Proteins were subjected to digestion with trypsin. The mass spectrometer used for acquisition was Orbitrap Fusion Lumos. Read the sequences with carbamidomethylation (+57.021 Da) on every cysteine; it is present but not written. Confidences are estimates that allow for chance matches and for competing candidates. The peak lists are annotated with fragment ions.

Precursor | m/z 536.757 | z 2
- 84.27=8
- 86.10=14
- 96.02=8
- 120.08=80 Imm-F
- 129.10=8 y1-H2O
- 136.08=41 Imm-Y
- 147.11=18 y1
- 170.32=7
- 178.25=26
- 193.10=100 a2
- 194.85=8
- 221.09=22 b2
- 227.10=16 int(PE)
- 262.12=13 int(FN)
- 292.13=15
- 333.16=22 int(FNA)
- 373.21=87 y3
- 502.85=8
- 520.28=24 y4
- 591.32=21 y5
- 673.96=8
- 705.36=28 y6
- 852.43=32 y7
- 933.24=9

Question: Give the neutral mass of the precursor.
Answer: The value is 1071.499 Da, the product of (m/z − 1.00728) and 2.

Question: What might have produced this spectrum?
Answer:
1. GYFNAFPEK, probability 0.99

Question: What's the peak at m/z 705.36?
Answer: m/z 705.36 = y6; the last 6 residues (NAFPEK), charge 1+.

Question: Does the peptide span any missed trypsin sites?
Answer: It has none.